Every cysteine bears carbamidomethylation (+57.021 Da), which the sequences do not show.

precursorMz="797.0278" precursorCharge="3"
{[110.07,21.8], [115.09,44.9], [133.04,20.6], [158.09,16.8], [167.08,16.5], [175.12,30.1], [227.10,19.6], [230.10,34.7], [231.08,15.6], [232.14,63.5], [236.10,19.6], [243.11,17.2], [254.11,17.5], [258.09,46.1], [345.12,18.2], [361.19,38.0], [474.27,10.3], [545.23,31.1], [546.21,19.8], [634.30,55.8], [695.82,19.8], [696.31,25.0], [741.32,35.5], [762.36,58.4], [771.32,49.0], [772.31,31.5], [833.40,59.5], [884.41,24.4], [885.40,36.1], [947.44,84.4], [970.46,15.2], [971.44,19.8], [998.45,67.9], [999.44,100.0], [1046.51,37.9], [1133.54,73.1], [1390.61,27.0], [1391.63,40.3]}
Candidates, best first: {"NCRNPELN[Deamidated]PCSVNAQCIEGR": "45%", "NCRNPELNPCSVNAQCIEGR isolated at M+1": "30%", "NCRN[Deamidated]PELNPCSVNAQCIEGR": "10%"}
Protein match: Thrombospondin-4 (THBS4, F7E0P3) | Species: Equus caballus | Measured neutral mass: 2388.062 Da
Marked peaks under the best match: Imm-C(cam) (133.04); y1-NH3 (158.09); y1 (175.12); int. PE (227.10); int. PC-CO (230.10); y2 (232.14); int. PC (258.09); int. PCS (345.12); y3 (361.19); y4 (474.27); b4 (545.23); y5 (634.30); y12²⁺ (695.82); y12²⁺ M+1 (696.31); y6 (762.36); b6 (771.32); y7 (833.40); b7 (884.41); y8 (947.44); a8 (971.44); b8 (999.44); y9 (1046.51); y10 (1133.54); y12 (1390.61); y12 M+1 (1391.63)

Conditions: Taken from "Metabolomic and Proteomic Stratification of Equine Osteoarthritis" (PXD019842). This one is from Equus caballus. Recorded for this sample: material: synovial fluid; extract: ProteoMiner depleted. Enzyme: trypsin. Source instrument: Q Exactive.